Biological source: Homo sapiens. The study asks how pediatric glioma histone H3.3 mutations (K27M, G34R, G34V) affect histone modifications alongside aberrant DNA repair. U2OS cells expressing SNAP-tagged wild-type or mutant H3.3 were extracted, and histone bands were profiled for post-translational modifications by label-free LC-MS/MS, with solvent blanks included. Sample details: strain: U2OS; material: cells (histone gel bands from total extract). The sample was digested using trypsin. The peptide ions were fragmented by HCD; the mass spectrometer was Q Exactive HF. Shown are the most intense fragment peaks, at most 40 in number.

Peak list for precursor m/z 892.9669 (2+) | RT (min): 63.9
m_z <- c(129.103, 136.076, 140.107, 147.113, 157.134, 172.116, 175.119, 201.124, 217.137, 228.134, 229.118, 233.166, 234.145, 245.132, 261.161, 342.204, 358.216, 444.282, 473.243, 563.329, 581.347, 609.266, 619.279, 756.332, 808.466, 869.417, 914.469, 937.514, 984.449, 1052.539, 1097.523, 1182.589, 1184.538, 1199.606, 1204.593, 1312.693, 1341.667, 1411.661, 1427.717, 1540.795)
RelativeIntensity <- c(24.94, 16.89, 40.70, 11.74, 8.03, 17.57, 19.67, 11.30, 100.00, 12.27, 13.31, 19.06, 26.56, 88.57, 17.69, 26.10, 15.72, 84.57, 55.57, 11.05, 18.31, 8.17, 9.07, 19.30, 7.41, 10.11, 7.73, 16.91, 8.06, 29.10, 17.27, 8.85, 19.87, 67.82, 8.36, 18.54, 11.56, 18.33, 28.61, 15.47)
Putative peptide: MLLDIFDENLHPLSK [near certain, 99%]
Molecular formula: C81H129N19O24S
Calculated mass: 1783.9179 Da
Error: +0.8 ppm
From protein: Cyclin-Y (CCNY, Q8ND76)
Residues: 140-154
Protein's organism: Homo sapiens
Order not fixed by the main ion series: M1-L2, N9-L10, P12-L13
Peak labels:
ion	m/z
y1-18	129.103
y1	147.113
LS internal	201.124
a2	217.137
NL internal	228.134
LD internal	229.118
IF-28 internal	233.166
y2	234.145
b2	245.132
IF internal	261.161
LLD internal	342.204
b3	358.216
y4	444.282
b4	473.243
y5-18	563.329
y5	581.347
y7	808.466
y8	937.514
y9	1052.539
y10-17	1182.589
y10	1199.606
b10	1204.593
y11	1312.693
y12	1427.717
y13	1540.795